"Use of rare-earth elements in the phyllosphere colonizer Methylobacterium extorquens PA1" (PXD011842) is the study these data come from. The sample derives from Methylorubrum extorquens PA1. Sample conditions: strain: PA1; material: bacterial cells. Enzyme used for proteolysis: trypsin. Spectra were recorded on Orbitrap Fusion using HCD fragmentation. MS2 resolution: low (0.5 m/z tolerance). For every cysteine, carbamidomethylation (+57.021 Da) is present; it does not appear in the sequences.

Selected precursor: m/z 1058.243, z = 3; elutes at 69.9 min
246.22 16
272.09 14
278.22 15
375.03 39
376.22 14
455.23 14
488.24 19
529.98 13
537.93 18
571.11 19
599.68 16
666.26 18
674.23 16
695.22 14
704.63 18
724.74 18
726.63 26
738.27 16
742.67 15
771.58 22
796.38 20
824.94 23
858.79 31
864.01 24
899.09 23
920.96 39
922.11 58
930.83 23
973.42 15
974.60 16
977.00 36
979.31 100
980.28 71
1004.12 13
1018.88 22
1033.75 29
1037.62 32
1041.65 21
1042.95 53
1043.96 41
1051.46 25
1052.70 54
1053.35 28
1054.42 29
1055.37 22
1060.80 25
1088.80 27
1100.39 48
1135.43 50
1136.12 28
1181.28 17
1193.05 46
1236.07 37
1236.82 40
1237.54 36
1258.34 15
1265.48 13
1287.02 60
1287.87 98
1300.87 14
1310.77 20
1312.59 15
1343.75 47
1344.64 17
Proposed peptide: MNELLTSDALKPQVSGGPARPPLVLASASPR
ID confidence: 90%
Chemical formula: C138H234N40O43S | Cleavages seen: 12 of 30 | Protein: dTTP/UTP pyrophosphatase (BK022_13555, A0A1S1P5B2) | Position in protein: 1-31 | Species: Methylorubrum extorquens | Observed mass: 3171.707 Da
Interpreted peaks: y(2)+ +PR at 272.09; y(19)++ at 930.83; y(20)++ +P at 979.31; y(21)++ +K at 1042.95; y(23)++ +AL at 1135.43; y(24)++ +D at 1193.05; y(25)++ +S at 1236.07; y(26)++ +T at 1287.02; y(27)++ +L at 1343.75; b(2)+ +MN at 246.22; b(3)+ +E at 375.03; b(4)+ +L at 488.24; b(20)++ at 1033.75; b(24)+++ or y(25)+++ at 824.94; b(3)+ iso1 at 376.22